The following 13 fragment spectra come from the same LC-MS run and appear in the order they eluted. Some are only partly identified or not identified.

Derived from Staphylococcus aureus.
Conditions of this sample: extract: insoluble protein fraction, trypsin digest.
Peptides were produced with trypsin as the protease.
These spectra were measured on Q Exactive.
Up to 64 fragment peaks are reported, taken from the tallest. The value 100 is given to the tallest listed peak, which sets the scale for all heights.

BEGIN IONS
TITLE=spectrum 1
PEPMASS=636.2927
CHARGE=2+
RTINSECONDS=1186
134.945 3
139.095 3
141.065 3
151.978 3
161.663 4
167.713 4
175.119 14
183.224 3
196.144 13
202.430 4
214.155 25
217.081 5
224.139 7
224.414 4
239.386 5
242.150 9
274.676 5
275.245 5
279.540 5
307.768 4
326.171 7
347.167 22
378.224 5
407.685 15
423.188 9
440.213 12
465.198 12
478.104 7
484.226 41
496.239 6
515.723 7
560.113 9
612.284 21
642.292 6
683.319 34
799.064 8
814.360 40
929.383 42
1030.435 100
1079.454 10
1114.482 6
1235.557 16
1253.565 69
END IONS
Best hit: QLTDMAQHGDR
Certainty: near certain
Theoretical neutral mass: 1270.5724 Da | Share of listed intensity explained: 68% | Backbone bonds with an ion: 8 of 10 | Precursor neutral mass: 1270.571 Da
Marked peaks:
175.119	y1
347.167	y3
484.226	y4
612.284	y5
683.319	y6
814.360	y7
407.685	y7^2
929.383	y8
465.198	y8^2
1030.435	y9
515.723	y9^2
242.150	b2
224.139	b2-18
326.171	b3-17
440.213	b4-18
642.292	b6-18
1079.454	b10-18
214.155	a2
217.081	internal TD

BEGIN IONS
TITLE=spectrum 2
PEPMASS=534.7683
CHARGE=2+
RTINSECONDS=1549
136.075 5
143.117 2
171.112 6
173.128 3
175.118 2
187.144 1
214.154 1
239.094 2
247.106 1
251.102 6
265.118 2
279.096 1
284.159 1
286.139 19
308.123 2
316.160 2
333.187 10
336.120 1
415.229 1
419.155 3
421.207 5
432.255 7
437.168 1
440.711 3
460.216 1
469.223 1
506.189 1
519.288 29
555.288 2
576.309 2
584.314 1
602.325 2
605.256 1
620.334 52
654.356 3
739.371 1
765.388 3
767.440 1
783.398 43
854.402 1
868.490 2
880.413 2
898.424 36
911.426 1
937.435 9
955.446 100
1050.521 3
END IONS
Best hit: IGDYTSVGTR
Certainty: near certain
Theoretical neutral mass: 1067.5247 Da | Share of listed intensity explained: 90% | Backbone bonds with an ion: 8 of 9 | Precursor neutral mass: 1067.522 Da
Marked peaks:
175.118	y1
333.187	y3
432.255	y4
519.288	y5
620.334	y6
783.398	y7
898.424	y8
955.446	y9
171.112	b2
286.139	b3
316.160	y3-17
415.229	y4-17
602.325	y6-18
765.388	y7-18
880.413	y8-18
440.711	y8-18^2
937.435	y9-18
469.223	y9-18^2
143.117	a2
247.106	internal YT-18
251.102	internal DY-28
265.118	internal YT
279.096	internal DY
336.120	internal GDY
437.168	internal GDYT
136.075	imm Y

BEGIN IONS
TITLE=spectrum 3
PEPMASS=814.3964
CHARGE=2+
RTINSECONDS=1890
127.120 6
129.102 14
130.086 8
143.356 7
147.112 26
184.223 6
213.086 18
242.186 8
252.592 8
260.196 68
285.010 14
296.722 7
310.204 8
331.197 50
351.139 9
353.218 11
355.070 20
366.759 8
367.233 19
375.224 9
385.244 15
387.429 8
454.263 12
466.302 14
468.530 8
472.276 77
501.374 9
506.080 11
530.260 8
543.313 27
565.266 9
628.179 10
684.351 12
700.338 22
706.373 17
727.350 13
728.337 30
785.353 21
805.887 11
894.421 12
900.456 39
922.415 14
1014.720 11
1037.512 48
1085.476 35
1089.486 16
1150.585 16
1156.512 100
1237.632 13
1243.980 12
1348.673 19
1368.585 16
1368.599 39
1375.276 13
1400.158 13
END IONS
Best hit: FDQSLHGHYAPDIK
Certainty: likely
Alternatives: FDQSLHGHYAPDLK [long shot]
Precursor neutral mass: 1626.778 Da
Marked peaks for the leading candidate:
147.112	y1
260.196	y2
375.224	y3
472.276	y4
543.313	y5
706.373	y6
900.456	y8
1037.512	y9
1150.585	y10
1237.632	y11
728.337	b6
785.353	b7
922.415	b8
1085.476	b9
1156.512	b10
1368.599	b12
129.102	y1-18
130.086	y1-17
242.186	y2-18
454.263	y4-18
1348.673	y12-17
700.338	a6
894.421	a8
805.887	precursor-17^2
213.086	internal PD

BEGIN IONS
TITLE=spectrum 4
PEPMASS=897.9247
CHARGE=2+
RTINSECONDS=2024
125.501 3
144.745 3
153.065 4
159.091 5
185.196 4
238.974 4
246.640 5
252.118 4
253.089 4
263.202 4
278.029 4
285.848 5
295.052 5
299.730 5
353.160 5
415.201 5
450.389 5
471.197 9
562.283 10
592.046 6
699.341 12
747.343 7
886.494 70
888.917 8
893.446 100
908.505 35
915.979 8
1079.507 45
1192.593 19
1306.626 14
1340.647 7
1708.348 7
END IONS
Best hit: GTGSWNLGEPPHEGTQK
Certainty: very likely
Theoretical neutral mass: 1793.8333 Da | Share of listed intensity explained: 51% | Backbone bonds with an ion: 6 of 16 | Precursor neutral mass: 1793.835 Da
Marked peaks:
562.283	y5
699.341	y6
893.446	y8
1079.507	y10
1192.593	y11
1306.626	y12
471.197	b5-18
888.917	precursor-18^2
159.091	imm W

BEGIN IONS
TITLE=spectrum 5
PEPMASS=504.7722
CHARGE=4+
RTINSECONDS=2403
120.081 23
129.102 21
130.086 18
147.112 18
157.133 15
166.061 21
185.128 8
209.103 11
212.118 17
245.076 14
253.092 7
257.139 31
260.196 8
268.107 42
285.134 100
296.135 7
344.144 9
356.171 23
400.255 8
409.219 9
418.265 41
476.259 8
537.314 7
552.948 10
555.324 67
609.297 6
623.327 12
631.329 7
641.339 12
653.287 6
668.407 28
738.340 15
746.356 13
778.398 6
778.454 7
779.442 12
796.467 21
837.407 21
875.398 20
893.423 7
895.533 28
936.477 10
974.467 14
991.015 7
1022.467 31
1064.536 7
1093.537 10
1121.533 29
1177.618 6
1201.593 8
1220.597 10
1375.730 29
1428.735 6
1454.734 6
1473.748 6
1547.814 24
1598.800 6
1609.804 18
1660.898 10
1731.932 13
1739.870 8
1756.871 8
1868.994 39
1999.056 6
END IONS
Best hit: FHALTAHDEVVQLHGTLK
Certainty: near certain
Theoretical neutral mass: 2015.0589 Da | Share of listed intensity explained: 73% | Backbone bonds with an ion: 15 of 17 | Precursor neutral mass: 2015.060 Da
Marked peaks:
147.112	y1
260.196	y2
418.265	y4
555.324	y5
668.407	y6
796.467	y7
895.533	y8
1375.730	y12
1547.814	y14
1660.898	y15
1731.932	y16
1868.994	y17
285.134	b2
356.171	b3
641.339	b6
778.398	b7
893.423	b8
1022.467	b9
1121.533	b10
1220.597	b11
1598.800	b14
1756.871	b16
129.102	y1-18
130.086	y1-17
400.255	y4-18
537.314	y5-18
778.454	y7-18
779.442	y7-17
623.327	b6-18
257.139	a2
1093.537	a10
157.133	internal AL-28
185.128	internal AL
209.103	internal HA
245.076	internal DE
253.092	internal HD
296.135	internal HGT
344.144	internal DEV
409.219	internal LHGT
120.081	imm F

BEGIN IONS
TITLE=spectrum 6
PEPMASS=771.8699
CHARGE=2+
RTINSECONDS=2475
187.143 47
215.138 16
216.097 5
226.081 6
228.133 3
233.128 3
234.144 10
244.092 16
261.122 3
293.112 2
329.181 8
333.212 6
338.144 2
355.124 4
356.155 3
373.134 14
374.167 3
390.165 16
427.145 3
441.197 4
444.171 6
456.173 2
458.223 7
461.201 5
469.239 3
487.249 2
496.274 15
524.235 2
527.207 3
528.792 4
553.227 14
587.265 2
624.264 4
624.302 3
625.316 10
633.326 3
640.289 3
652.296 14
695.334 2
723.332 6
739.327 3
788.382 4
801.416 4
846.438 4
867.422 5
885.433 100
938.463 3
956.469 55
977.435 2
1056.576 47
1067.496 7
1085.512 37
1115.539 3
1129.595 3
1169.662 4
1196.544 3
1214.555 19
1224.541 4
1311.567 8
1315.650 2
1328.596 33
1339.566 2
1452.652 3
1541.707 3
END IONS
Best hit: TLNEEAPYEYVSK
Certainty: near certain
Theoretical neutral mass: 1541.7250 Da | Share of listed intensity explained: 80% | Backbone bonds with an ion: 10 of 12 | Precursor neutral mass: 1541.725 Da
Marked peaks:
234.144	y2
333.212	y3
496.274	y4
625.316	y5
788.382	y6
885.433	y7
956.469	y8
1085.512	y9
1214.555	y10
1328.596	y11
215.138	b2
329.181	b3
458.223	b4
587.265	b5
867.422	y7-18
938.463	y8-18
1067.496	y9-18
1196.544	y10-18
1311.567	y11-17
441.197	b4-17
640.289	b6-18
187.143	a2
216.097	internal NE-28
226.081	internal NE-18
228.133	internal LN
233.128	internal PY-28
244.092	internal NE
261.122	internal PY
293.112	internal YE
355.124	internal NEE-18
373.134	internal NEE
390.165	internal PYE
444.171	internal NEEA
456.173	internal YEY
461.201	internal EAPY
553.227	internal PYEY
652.296	internal PYEYV
739.327	internal PYEYVS

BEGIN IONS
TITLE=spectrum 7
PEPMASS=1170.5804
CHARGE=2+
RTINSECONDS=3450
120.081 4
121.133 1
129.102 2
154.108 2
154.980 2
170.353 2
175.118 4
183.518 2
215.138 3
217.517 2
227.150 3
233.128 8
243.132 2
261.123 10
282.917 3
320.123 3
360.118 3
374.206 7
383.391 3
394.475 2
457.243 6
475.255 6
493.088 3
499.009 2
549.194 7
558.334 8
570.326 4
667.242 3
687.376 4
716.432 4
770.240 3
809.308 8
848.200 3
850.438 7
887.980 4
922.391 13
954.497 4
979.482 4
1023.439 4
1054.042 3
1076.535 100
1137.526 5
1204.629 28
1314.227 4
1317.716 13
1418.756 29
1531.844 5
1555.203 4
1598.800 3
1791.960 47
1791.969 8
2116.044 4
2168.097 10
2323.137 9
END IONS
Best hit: GDFNDPYITLKPEYEAAQIR
Certainty: near certain
Theoretical neutral mass: 2339.1434 Da | Share of listed intensity explained: 77% | Backbone bonds with an ion: 13 of 19 | Precursor neutral mass: 2339.146 Da
Marked peaks:
175.118	y1
558.334	y5
687.376	y6
850.438	y7
979.482	y8
1076.535	y9
1204.629	y10
1317.716	y11
1418.756	y12
1531.844	y13
1791.960	y15
2168.097	y18
320.123	b3
549.194	b5
809.308	b7
922.391	b8
1023.439	b9
215.138	internal IT
233.128	internal PY-28
261.123	internal PY
374.206	internal PYI
475.255	internal PYIT
716.432	internal PYITLK
120.081	imm F

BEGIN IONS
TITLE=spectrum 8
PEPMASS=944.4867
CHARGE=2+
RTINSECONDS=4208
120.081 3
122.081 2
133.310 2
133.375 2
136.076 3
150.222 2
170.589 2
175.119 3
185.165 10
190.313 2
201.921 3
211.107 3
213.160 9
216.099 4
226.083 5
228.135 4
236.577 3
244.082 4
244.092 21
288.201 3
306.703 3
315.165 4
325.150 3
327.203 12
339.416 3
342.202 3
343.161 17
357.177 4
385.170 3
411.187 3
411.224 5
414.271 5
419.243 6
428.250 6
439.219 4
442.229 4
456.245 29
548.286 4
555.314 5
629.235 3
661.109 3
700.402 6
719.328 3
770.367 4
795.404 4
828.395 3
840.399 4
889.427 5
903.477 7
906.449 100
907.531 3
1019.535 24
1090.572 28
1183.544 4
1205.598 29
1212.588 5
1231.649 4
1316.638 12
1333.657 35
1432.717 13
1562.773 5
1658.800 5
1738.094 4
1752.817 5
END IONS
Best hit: VINEVQDALPNFELMR
Certainty: near certain
Theoretical neutral mass: 1886.9560 Da | Share of listed intensity explained: 75% | Backbone bonds with an ion: 11 of 15 | Precursor neutral mass: 1886.959 Da
Marked peaks:
175.119	y1
419.243	y3
548.286	y4
906.449	y7
1019.535	y8
1090.572	y9
1205.598	y10
1333.657	y11
1432.717	y12
213.160	b2
327.203	b3
456.245	b4
555.314	b5
889.427	y7-17
1316.638	y11-17
439.219	b4-17
185.165	a2
428.250	a4
216.099	internal NE-28
226.083	internal NE-18
228.135	internal IN
244.092	internal NE
325.150	internal NEV-18
343.161	internal NEV
357.177	internal INE
120.081	imm F

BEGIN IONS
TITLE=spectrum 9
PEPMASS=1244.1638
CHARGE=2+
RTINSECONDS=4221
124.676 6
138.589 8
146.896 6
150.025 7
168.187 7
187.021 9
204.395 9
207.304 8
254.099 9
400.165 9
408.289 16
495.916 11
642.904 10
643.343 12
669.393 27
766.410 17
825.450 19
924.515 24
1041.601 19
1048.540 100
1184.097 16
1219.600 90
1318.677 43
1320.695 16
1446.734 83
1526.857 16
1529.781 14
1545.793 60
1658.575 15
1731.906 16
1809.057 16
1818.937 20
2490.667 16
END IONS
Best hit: SGAIINLSSVVGAVGNPGQANYVATK
Certainty: very likely
Theoretical neutral mass: 2486.3129 Da | Share of listed intensity explained: 69% | Backbone bonds with an ion: 8 of 25 | Precursor neutral mass: 2486.313 Da
Marked peaks:
766.410	y7
1048.540	y10
1219.600	y12
1318.677	y13
1446.734	y15
1545.793	y16
1731.906	y18
1818.937	y19
669.393	b7
1041.601	b11
825.450	b9-18
924.515	b10-18

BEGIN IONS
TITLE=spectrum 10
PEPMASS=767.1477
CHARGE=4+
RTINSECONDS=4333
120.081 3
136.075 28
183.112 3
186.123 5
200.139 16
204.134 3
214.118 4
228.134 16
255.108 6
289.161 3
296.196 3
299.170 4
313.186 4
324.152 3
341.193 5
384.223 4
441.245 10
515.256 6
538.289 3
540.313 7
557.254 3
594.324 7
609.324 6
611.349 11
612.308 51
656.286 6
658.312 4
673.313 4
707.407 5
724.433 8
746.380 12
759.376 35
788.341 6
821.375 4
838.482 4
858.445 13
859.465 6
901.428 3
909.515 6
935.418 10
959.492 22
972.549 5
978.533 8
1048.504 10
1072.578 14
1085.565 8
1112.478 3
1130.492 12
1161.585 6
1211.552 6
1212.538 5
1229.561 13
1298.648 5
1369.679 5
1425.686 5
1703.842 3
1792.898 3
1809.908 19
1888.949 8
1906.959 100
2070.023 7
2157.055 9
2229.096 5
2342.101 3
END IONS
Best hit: NLNVVAINASYPPETIAHLINYDTTHGK
Certainty: near certain
Theoretical neutral mass: 3064.5618 Da | Share of listed intensity explained: 57% | Backbone bonds with an ion: 19 of 27 | Precursor neutral mass: 3064.562 Da
Marked peaks:
204.134	y2
341.193	y3
658.312	y6
821.375	y7
935.418	y8
1048.504	y9
1161.585	y10
1298.648	y11
1369.679	y12
1809.908	y16
1906.959	y17
2070.023	y18
2157.055	y19
228.134	b2
441.245	b4
540.313	b5
611.349	b6
724.433	b7
838.482	b8
909.515	b9
186.123	y2-18
1888.949	y17-18
594.324	b6-17
707.407	b7-17
978.533	b10-18
200.139	a2
214.118	internal NV
299.170	internal AIN
313.186	internal NVV
324.152	internal PPE
384.223	internal NVVA
538.289	internal PPETI
609.324	internal PPETIA
136.075	imm Y

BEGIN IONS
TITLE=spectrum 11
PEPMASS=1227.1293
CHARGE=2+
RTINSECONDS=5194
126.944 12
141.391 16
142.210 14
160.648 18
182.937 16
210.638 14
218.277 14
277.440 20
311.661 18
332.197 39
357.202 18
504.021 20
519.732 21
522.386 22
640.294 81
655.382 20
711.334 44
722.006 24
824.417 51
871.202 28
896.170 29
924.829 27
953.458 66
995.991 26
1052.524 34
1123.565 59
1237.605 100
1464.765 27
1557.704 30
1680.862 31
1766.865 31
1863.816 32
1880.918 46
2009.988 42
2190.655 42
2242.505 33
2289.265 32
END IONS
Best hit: AFLLGAGGSTDLINAVELASQYDK
Certainty: very likely
Theoretical neutral mass: 2452.2486 Da | Share of listed intensity explained: 48% | Backbone bonds with an ion: 10 of 23 | Precursor neutral mass: 2452.244 Da
Marked peaks:
640.294	y5
711.334	y6
824.417	y7
953.458	y8
1052.524	y9
1123.565	y10
1237.605	y11
1766.865	y16
1880.918	y18
332.197	b3
995.991	y20-18^2

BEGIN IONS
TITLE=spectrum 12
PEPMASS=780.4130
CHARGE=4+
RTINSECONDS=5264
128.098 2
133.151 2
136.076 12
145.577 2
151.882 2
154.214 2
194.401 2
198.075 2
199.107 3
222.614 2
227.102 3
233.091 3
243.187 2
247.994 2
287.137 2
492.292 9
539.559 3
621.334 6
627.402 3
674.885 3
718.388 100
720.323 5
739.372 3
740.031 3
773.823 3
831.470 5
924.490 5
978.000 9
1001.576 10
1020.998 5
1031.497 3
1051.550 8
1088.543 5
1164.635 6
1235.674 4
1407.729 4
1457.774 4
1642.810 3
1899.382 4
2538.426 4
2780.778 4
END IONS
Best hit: YDEQALLAQIRPEDLQAYGLIPEFIGR
Certainty: very likely
Theoretical neutral mass: 3117.6135 Da | Share of listed intensity explained: 67% | Backbone bonds with an ion: 9 of 26 | Precursor neutral mass: 3117.623 Da
Marked peaks:
492.292	y4
621.334	y5
718.388	y6
831.470	y7
1001.576	y9
1164.635	y10
1235.674	y11
720.323	b6
1642.810	b14
978.000	b17^2
199.107	internal PE-28
227.102	internal PE
136.076	imm Y

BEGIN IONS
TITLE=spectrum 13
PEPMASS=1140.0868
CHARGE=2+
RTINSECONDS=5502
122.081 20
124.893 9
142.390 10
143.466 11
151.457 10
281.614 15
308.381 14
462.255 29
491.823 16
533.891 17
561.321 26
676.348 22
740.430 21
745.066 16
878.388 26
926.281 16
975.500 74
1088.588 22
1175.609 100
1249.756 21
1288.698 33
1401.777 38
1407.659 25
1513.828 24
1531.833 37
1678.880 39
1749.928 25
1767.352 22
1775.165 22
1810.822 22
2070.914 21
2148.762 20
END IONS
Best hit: GLDSGTAFEILSIDIADVDISK
Certainty: very likely
Theoretical neutral mass: 2278.1580 Da | Share of listed intensity explained: 45% | Backbone bonds with an ion: 8 of 21 | Precursor neutral mass: 2278.159 Da
Marked peaks:
462.255	y4
561.321	y5
676.348	y6
975.500	y9
1088.588	y10
1175.609	y11
1288.698	y12
1401.777	y13
878.388	b9